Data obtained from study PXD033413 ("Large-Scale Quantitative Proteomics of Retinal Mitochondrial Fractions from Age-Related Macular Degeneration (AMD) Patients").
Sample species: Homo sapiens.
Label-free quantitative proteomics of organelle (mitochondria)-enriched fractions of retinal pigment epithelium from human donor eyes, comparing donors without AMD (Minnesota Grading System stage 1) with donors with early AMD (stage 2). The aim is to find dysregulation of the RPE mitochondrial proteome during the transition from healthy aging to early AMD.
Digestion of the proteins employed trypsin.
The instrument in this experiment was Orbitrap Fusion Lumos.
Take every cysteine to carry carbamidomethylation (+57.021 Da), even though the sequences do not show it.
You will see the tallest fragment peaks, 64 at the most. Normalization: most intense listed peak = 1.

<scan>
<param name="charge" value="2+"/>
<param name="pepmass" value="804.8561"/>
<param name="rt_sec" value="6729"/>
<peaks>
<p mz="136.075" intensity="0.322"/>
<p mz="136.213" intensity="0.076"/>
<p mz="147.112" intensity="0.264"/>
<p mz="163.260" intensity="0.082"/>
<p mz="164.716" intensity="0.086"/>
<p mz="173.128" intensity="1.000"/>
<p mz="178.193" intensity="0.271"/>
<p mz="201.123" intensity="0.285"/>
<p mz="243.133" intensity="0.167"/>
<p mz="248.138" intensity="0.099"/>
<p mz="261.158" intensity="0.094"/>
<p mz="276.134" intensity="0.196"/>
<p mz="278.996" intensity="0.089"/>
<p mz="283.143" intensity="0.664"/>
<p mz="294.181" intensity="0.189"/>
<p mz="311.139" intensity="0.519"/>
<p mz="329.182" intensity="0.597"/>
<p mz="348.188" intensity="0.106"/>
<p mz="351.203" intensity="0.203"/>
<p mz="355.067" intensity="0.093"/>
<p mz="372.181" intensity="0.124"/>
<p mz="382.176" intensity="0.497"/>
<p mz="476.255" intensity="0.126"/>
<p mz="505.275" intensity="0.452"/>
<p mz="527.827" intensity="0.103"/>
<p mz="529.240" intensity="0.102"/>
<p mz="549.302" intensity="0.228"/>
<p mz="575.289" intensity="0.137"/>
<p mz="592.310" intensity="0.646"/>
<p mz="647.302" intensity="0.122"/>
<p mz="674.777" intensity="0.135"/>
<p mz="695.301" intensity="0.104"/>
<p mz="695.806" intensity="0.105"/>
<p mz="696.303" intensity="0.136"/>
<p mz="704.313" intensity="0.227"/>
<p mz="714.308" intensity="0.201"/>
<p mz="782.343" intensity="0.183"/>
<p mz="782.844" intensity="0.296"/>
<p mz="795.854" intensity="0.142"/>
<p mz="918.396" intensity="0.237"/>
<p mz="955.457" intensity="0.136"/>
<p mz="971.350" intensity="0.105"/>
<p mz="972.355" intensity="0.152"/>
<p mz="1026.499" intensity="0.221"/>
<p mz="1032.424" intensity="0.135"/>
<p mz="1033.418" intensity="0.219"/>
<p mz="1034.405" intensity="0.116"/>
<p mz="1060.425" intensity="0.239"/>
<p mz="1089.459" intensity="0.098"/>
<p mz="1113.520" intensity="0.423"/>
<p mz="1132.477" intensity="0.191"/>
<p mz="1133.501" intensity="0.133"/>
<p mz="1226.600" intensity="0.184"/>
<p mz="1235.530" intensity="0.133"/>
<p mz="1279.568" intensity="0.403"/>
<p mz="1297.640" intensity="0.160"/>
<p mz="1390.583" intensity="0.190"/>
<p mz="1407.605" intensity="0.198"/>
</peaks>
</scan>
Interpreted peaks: y(1) +K = 147.11 | y(2) +F = 294.18 | y(3) +G = 351.20 | y(5) +PT = 549.30 | y(8) +D[Cation:Al]WC = 1034.41 | b(2) +SI = 201.12 | b(3) +Q = 329.18 | b(4) +F = 476.26 | b(6) +VD[Cation:Al] = 714.31 | b(8) +WC = 1060.43 | y(11)-H2O = 1390.58 | y(11)-H2O++ = 695.81 | b(6)-H2O = 696.30 | a(2) = 173.13 | a(8) = 1032.42 | p-H2O++ = 795.85
Proposed sequence: SIQFVDWCPTGFK and an aluminium ion in place of three protons (+23.958 Da), position not fixed by the fragments
Confidence: fairly high
Measured neutral mass: 1607.698 Da